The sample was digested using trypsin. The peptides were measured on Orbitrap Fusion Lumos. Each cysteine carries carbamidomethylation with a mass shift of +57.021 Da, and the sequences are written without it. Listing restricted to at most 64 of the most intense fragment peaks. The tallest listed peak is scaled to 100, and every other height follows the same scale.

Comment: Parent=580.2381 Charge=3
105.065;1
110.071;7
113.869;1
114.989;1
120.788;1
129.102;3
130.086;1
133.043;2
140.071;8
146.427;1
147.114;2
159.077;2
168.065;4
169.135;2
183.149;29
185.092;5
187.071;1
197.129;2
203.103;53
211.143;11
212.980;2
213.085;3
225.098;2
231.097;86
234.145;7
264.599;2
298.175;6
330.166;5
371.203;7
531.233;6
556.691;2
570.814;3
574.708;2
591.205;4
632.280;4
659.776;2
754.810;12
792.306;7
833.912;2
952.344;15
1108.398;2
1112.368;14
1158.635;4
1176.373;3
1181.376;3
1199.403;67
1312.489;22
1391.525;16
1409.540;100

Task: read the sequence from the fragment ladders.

With a charge of 3+, the precursor at m/z 580.2381 amounts to 1737.692 Da as a neutral molecule.

y ladder, read from the C-terminal end, beginning with water plus a proton (19.018):
y1 147.114: +128.096 = K
y2 234.145: +87.031 = S
y3 371.203: +137.058 = H
y4 531.233: +160.030 = C(+57.02)
y5 632.280: +101.047 = T
y6 792.306: +160.026 = C(+57.02)
y7 952.344: +160.038 = C(+57.02)
y8 1112.368: +160.024 = C(+57.02)
y9 1199.403: +87.035 = S
y10 1312.489: +113.086 = L/I
y11 1409.540: +97.051 = P
From the last y ion to the whole peptide (MH+): 329.16 = an open gap

b series, read from the N-terminus, beginning at a proton (1.007):
b2 231.097: +230.090 = tentatively E + T, or M + V, order unknown
b3 330.166: +99.069 = V

That gives [230.090 Da]VPLSCCCTCHSK; these steps do not settle the rest. L = Leu or Ile.

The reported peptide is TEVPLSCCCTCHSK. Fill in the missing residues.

230.090: TE, 230.090 by calculation
Total: 1737.694 Da calculated, 1737.692 Da from the precursor.

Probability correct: 99%
Annotation: immonium H (110.071), y1-H2O (129.102), y1-NH3 (130.086), immonium C(cam) (133.043), y1 (147.114), internal VP-CO (169.135), internal PL-CO (183.149), internal VP (197.129), a2 (203.103), internal PL (211.143), b2-H2O (213.085), internal HS (225.098), b2 (231.097), y2 (234.145), internal PLS (298.175), b3 (330.166), y3 (371.203), y4 (531.233), y8²⁺ (556.691), y9-H2O²⁺ (591.205), y5 (632.280), y12²⁺ (754.810), y6 (792.306), y7 (952.344), y8 (1112.368), y9 (1199.403), y10 (1312.489), y11-H2O (1391.525), y11 (1409.540)